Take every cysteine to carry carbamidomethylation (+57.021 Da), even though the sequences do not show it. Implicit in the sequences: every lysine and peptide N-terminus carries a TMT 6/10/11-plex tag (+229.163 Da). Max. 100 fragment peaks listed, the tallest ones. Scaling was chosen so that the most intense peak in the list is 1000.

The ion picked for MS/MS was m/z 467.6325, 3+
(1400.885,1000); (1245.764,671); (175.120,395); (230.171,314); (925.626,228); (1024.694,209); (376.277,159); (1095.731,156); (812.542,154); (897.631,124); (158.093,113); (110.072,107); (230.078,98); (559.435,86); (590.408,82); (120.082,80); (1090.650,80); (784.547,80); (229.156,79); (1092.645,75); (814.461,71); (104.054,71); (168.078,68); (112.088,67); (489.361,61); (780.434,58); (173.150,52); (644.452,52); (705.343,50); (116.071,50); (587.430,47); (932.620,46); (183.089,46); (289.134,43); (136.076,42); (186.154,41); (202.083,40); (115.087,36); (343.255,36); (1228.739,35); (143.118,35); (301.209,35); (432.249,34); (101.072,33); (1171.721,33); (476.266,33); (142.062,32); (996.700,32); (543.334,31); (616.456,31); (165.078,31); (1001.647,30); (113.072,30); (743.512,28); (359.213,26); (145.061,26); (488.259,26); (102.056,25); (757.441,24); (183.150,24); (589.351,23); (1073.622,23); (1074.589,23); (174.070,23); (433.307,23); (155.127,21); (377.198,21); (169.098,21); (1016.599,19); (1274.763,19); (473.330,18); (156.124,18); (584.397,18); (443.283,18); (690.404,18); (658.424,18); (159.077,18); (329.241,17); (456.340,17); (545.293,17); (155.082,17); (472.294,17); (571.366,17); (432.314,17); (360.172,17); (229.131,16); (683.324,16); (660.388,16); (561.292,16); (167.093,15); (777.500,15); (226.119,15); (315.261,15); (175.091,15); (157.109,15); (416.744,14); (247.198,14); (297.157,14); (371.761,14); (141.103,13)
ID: KGPAIVAMR (high)
Formula: C57[13C]8H115N15[15N]2O14S
Backbone bonds with an ion: 8 of 8
Observed mass: 1399.876 Da
Residues whose order the peaks leave open: none
Peak assignments: imm. M 104.054, imm. R-NH3 112.088, y1-H2O 157.109, y1-NH3 158.093, y1 175.120, internal GPA 226.119, intact tag 230.171, y2-NH3 289.134, y3-NH3 360.172, y3 377.198, y4 476.266, a1 559.435, b1 587.430, y5 589.351, a2 616.456, b2 644.452, y6 660.388, y7 757.441, a4 784.547, b4 812.542, y8 814.461, a5 897.631, b5 925.626, a6 996.700, b6 1024.694, b7 1095.731, prec 1400.885

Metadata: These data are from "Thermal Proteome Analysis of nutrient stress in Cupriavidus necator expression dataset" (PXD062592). organism=Cupriavidus necator H16. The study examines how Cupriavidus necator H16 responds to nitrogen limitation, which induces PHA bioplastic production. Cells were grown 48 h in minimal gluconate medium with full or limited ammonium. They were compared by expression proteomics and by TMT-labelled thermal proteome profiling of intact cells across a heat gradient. The sample: strain: H16; material: cells. Digestion was done with trypsin. The instrument was Q Exactive. Multiply charged fragments may be listed at their singly charged m/z, since the data were charge-deconvoluted.